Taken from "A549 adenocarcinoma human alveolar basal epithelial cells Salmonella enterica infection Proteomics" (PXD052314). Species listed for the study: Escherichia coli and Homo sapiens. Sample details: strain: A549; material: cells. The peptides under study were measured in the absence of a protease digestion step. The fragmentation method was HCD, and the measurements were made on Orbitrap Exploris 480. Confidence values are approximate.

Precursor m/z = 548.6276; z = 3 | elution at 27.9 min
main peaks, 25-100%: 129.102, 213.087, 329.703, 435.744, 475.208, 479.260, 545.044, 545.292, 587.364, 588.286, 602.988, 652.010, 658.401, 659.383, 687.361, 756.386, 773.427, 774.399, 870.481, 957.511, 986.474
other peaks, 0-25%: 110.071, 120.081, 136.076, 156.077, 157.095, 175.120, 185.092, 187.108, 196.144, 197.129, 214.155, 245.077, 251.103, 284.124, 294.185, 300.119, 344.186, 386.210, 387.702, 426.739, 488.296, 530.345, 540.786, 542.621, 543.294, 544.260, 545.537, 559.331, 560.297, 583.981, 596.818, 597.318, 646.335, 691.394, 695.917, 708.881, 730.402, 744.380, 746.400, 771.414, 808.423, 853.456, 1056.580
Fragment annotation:
  530.345 y(5)
  587.364 y(6)
  294.185 y(6)++
  658.401 y(7)
  329.703 y(7)++
  773.427 y(8)
  870.481 y(9)
  435.744 y(9)++
  957.511 y(10)
  479.260 y(10)++
  1056.580 y(11)
  744.380 y(15)++
  475.208 b(4)
  687.361 b(6)
  344.186 b(6)++
  774.399 b(7)
  387.702 b(7)++
  986.474 b(9)
  853.456 y(9)-NH3
  426.739 y(9)-H2O++
  756.386 b(7)-H2O
  746.400 a(7)
  542.621 prec-H2O+++
  157.095 internal SP-CO
  185.092 internal SP
  187.108 internal VS
  213.087 internal PD
  284.124 internal PDA
  300.119 internal SPD
Sequences that fit:
#1 RNCTIVSPDAGGAKRV, probability 99%
Mods: none
Formula: C67H118N24O22S
Monoisotopic mass: 1642.8573 Da
Precursor mass error: +2.2 ppm
Bond coverage: 9 of 15
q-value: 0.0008
Organism: Homo sapiens
Precursor neutral mass: 1642.861 Da
Residues whose order the peaks leave open: N2-T4, G12-V16